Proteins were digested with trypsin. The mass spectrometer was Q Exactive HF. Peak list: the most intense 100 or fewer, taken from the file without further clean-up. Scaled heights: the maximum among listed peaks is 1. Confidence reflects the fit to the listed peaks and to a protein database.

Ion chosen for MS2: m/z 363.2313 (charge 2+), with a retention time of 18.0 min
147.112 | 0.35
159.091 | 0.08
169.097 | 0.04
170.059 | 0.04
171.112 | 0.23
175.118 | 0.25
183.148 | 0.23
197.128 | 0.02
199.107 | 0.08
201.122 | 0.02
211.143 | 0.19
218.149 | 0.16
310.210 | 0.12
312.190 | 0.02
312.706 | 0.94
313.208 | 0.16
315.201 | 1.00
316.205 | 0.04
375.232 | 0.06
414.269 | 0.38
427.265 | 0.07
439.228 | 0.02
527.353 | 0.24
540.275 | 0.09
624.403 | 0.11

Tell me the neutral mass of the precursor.
724.448 Da, i.e. (m/z − 1.00728) × 2.

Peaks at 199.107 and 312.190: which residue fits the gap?
Here the gap is 113.083, a match for leucine or isoleucine (L/I) with its residue mass of 113.084.

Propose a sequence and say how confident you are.
TPIVPAK (confident, 99%)

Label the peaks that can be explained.
y1 (147.112), y2 (218.149), y3 (315.201), y4 (414.269), y5 (527.353), y6 (624.403), y6^2+ (312.706), b2 (199.107), b3 (312.190), y2-NH3 (201.122), a2 (171.112), internal PA (169.097), internal PI-CO (183.148), internal VP (197.128), internal PI (211.143), internal PIV (310.210), y6^2+ M+1 (313.208), y3 M+1 (316.205)

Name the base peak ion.
m/z 315.201 is assigned as y3, that is, the last 3 residues (PAK), charge 1+.

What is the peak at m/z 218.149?
The identity of the m/z 218.149 peak is y2: the last 2 residues (AK), charge 1+.